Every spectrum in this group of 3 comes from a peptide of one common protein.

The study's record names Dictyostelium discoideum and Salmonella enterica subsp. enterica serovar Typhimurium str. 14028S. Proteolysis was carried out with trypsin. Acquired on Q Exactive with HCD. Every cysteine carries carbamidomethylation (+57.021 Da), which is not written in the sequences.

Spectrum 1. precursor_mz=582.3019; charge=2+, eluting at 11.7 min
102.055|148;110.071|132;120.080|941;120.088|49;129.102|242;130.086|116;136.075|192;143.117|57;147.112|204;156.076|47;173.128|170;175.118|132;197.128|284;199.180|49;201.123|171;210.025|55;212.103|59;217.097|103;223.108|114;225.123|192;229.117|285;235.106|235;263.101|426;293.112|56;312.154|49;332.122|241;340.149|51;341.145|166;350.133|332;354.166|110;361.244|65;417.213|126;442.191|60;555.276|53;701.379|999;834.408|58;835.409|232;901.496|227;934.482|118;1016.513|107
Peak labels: y1 (147.112) | y3 (361.244) | y6 (701.379) | y8 (901.496) | y9 (1016.513) | b2 (263.101) | b3 (350.133) | y1-H2O (129.102) | y1-NH3 (130.086) | b3-H2O (332.122) | a2 (235.106) | internal-SL-CO (173.128) | internal-SL (201.123) | internal-PN (212.103) | internal-PNE (341.145) | internal-PNET (442.191) | internal-PNETL (555.276) | immonium E (102.055) | immonium F (120.080)
Proposed peptide: FDSLPNETLK
Match confidence: 99%

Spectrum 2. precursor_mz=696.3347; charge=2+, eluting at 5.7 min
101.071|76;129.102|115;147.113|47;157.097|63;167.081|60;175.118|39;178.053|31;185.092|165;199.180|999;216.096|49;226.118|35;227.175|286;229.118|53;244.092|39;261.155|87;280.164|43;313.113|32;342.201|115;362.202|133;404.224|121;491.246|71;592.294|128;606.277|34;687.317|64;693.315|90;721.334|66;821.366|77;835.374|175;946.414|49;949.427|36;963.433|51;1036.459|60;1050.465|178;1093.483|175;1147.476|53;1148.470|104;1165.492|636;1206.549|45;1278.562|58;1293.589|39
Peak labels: y1 (147.113) | y2 (261.155) | y3 (362.202) | y4 (491.246) | y5 (592.294) | y6 (721.334) | y7 (835.374) | y8 (963.433) | y9 (1050.465) | y10 (1165.492) | b2 (227.175) | b3 (342.201) | y1-H2O (129.102) | y8-NH3 (946.414) | y10-H2O (1147.476) | y10-NH3 (1148.470) | a2 (199.180) | internal-SQ (216.096) | internal-ID (229.118) | internal-NE (244.092) | immonium Q (101.071)
Proposed peptide: IIDSQNETETNK
Match confidence: 99%

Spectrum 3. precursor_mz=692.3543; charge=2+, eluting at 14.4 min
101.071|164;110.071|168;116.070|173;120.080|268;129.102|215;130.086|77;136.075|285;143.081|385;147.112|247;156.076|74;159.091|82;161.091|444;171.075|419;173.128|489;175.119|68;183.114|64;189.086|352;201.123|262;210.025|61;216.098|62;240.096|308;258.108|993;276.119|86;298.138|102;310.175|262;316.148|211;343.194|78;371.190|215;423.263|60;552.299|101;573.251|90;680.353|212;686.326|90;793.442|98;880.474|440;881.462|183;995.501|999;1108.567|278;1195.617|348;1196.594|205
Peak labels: y1 (147.112) | y2 (310.175) | y3 (423.263) | y4 (552.299) | y5 (680.353) | y6 (793.442) | y7 (880.474) | y8 (995.501) | y10 (1195.617) | b2 (189.086) | b3 (276.119) | y1-H2O (129.102) | y1-NH3 (130.086) | b2-H2O (171.075) | b3-H2O (258.108) | b4-H2O (371.190) | b6-H2O (573.251) | b7-H2O (686.326) | a2 (161.091) | internal-SL-CO (173.128) | internal-SL-H2O (183.114) | internal-SL (201.123) | internal-SLD-H2O (298.138) | internal-SLD (316.148) | immonium Q (101.071) | immonium Y (136.075)
Proposed peptide: STSLDSIQEIYK
Match confidence: 99%

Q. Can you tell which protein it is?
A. HEAT repeat-containing protein 1 homolog (heatr1, Q54ML4, Dictyostelium discoideum).